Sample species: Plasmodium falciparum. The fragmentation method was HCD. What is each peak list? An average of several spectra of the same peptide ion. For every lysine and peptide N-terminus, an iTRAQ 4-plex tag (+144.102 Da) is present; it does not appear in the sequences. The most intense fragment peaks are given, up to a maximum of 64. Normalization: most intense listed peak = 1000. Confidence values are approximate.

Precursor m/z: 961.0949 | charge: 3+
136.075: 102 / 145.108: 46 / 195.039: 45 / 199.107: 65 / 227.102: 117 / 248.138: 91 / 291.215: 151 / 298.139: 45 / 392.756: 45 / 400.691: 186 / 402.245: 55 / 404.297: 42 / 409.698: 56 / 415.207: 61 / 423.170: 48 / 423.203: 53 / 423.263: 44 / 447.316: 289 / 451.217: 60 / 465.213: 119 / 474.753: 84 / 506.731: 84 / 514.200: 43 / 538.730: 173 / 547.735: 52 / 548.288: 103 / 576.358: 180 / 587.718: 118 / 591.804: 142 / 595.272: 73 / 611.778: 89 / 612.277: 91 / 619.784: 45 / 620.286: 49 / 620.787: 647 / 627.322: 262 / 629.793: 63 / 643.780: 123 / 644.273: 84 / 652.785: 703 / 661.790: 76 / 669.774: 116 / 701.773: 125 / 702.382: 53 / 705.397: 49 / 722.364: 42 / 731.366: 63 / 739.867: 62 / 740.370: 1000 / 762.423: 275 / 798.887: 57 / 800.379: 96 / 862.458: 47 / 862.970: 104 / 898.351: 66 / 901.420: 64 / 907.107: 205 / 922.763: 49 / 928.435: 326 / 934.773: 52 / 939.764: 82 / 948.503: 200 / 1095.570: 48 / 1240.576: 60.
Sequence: SNS(+79.97)RNDEM(+15.99)LDPEASFWGEEKR (65%) or S(+79.97)NSRNDEM(+15.99)LDPEASFWGEEKR (30%)
These differ only in where the modification sits.
Peak annotations (top candidate):
145.108  tag ion
199.107  internal-PE-CO
227.102  internal-PE
298.139  internal-PEA
400.691  b6-H3PO4²⁺
402.245  internal-EK
415.207  b3-H3PO4
447.316  y2
465.213  b7-H3PO4²⁺
474.753  y6²⁺
514.200  b7²⁺
538.730  b8-H3PO4²⁺
548.288  y7²⁺
576.358  y3
587.718  b8²⁺
591.804  y8²⁺
595.272  b9-H3PO4²⁺
627.322  y9²⁺
652.785  b10-H3PO4²⁺
701.773  b10²⁺
705.397  y4
731.366  y11-H2O²⁺
740.370  y11²⁺
762.423  y5
800.379  b6-H3PO4
898.351  b6
928.435  p-H3PO4³⁺
939.764  p-CH4SO³⁺
948.503  y6
1095.570  y7